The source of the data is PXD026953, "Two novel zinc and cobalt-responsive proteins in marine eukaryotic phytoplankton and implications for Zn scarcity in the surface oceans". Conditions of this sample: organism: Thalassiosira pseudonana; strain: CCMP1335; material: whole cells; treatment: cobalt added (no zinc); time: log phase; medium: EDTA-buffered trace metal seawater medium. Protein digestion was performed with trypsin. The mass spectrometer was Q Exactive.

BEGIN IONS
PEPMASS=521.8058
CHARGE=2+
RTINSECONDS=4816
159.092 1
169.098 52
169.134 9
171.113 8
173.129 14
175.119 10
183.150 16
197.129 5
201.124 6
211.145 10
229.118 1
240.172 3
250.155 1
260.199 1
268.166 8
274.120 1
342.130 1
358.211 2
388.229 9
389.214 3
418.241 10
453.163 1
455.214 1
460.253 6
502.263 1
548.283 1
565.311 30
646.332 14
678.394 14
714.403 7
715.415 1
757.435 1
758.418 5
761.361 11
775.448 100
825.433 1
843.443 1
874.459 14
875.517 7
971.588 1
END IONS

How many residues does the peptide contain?
It contains 10 residues.

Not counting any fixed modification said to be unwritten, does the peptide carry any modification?
None.

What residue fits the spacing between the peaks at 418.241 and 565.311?
The residue mass of phenylalanine (F) is 147.068, which matches the gap of 147.070.

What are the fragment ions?
175.119: y1
418.241: y4
565.311: y5
678.394: y6
775.448: y7
388.229: y7^2
169.098: b2
268.166: b3
548.283: y5-17
757.435: y7-18
758.418: y7-17
250.155: b3-18
240.172: a3
169.134: PV-28 internal
183.150: PL-28 internal
197.129: PV internal
211.145: PL internal
358.211: PLF internal

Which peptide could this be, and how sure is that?
APVPLFGSVR
Est. probability: 0.99
Other contenders: nothing close

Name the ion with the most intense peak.
The signal at m/z 775.448 is annotated y7: the last 7 residues (PLFGSVR), charge 1+.